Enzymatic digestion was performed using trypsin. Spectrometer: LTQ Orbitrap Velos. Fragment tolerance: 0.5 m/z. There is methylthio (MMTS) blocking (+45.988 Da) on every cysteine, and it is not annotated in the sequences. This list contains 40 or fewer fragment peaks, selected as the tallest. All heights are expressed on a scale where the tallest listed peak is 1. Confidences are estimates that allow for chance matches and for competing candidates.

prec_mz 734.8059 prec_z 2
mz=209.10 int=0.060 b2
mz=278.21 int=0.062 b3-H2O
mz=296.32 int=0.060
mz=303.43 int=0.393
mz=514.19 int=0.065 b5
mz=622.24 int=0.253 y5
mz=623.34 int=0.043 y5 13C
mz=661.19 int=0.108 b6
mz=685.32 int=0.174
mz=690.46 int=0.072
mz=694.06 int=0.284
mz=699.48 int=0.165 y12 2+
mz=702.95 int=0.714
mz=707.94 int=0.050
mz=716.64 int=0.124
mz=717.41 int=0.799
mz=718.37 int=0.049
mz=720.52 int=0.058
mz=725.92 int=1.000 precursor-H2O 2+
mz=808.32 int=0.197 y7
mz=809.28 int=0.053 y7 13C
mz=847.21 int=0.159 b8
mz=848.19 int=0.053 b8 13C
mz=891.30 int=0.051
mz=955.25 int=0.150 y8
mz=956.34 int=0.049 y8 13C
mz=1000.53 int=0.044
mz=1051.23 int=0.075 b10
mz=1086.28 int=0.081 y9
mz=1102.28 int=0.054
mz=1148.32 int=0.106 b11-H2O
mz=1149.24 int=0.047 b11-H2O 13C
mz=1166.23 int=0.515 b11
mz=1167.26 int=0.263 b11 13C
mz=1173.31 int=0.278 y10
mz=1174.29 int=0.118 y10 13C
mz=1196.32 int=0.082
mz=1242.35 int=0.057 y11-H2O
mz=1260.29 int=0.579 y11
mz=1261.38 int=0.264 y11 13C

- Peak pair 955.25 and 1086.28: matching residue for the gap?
  Subtraction gives 131.03, which matches the residue mass of methionine (M) (131.04).

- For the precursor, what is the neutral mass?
  The value is 1467.597 Da, the product of (m/z − 1.00728) and 2.

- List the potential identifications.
  AHSSMM[+15.9949]GEGFDQR
Estimated probability: 0.90

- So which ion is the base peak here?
  That peak, m/z 725.92, is precursor-H2O 2+: the whole peptide after loss of water.

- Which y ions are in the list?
  y5, y7, y8, y9, y10, y11 and y12.

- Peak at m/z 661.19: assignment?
  It is b6 at m/z 661.19: the first 6 residues (AHSSMM), charge 1+.